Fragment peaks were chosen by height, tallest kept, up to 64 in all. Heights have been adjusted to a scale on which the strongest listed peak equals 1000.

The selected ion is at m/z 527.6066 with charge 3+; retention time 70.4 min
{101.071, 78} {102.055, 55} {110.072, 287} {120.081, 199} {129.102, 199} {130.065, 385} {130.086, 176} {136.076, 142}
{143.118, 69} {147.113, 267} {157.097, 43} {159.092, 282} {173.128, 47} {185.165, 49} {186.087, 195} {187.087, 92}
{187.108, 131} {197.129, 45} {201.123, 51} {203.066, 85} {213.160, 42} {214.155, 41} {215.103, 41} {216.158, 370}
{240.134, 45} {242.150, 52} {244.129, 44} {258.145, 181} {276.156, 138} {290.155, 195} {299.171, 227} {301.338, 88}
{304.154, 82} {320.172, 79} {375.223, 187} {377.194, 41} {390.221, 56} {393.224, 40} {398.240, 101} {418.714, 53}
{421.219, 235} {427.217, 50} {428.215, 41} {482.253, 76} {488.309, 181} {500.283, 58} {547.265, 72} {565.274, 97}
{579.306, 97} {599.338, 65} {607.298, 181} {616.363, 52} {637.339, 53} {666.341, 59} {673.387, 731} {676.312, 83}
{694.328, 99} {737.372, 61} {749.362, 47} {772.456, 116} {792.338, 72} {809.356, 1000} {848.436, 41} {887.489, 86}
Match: RYTWSDVGQLVEK (high)
Modified residues: none
Monoisotopic mass: 1579.7995 Da
Intensity explained: 68%
Bond coverage: 11 of 12
From protein: Glycogen debranching enzyme (Agl, F8VPN4)
Species: Mus musculus
Residues the ladder does not order: R1-Y2
Fragment matches: y1 at 147.113; y2 at 276.156; y3 at 375.223; y4 at 488.309; y5 at 616.363; y6 at 673.387; y7 at 772.456; y8 at 887.489; b2 at 320.172; b3 at 421.219; b4 at 607.298; b4^2+ at 304.154; b5 at 694.328; b6 at 809.356; y1-H2O at 129.102; y1-NH3 at 130.086; y2-H2O at 258.145; y5-NH3 at 599.338; b5-H2O at 676.312; b6-NH3 at 792.338; a3 at 393.224; a4 at 579.306; VG internal at 157.097; LV-CO internal at 185.165; GQ internal at 186.087; DV-CO internal at 187.108; SD internal at 203.066; LV internal at 213.160; QL-CO internal at 214.155; DV internal at 215.103; QL internal at 242.150; GQL internal at 299.171; VGQL internal at 398.240; imm. Q at 101.071; imm. E at 102.055; imm. Y at 136.076; imm. W at 159.092

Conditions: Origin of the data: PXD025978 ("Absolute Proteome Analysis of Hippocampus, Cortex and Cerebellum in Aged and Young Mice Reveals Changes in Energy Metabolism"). The sample analysed here came from Mus musculus. Conditions of this sample: strain: C57BL/10J; extract: SDS lysate, MED FASP LysC and trypsin digest. Proteins were subjected to digestion with trypsin. Instrument and fragmentation method: Q Exactive HF, HCD.